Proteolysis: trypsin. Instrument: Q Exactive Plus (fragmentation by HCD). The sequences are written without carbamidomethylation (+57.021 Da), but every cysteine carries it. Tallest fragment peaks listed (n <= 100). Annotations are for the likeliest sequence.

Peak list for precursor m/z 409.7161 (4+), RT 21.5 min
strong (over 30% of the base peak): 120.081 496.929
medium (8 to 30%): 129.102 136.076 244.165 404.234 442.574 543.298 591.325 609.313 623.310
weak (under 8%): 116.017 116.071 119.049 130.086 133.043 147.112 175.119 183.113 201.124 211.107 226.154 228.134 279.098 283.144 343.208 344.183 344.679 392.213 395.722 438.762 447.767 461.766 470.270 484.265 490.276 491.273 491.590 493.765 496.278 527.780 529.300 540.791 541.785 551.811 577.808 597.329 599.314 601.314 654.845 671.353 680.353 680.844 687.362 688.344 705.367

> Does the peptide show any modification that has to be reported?
No, none.

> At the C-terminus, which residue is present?
Lysine, i.e. K.

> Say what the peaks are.
y(1) +K (147.112), y(2) +P (244.165), y(6) (671.353), y(10)^3 (404.234), y(11)^3 +D (442.574), y(12)^3 +Y (496.929), y(1)-H2O (129.102), y(1)-NH3 (130.086), y(2)-H2O (226.154), y(9)-NH3^2 (540.791), y(10)-NH3^2 (597.329), y(11)-NH3^2 (654.845), a(2) (283.144), int(LN) (228.134), int(YD) (279.098), imm F (120.081), imm C(cam) (133.043), imm Y (136.076)

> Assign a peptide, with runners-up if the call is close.
  FYDLNRRPAVCPK, probability 98%

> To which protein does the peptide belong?
TIGR02300 family protein (CCNA_03705, A0A0H3CDT2), residues 19 to 31.

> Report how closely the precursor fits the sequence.
The error is +0.1 ppm relative to the theoretical m/z of 409.7161.

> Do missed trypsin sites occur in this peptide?
Count: 1. Location: after R6.

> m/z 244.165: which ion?
m/z 244.165: y(2), the last 2 residues (PK), charge 1+.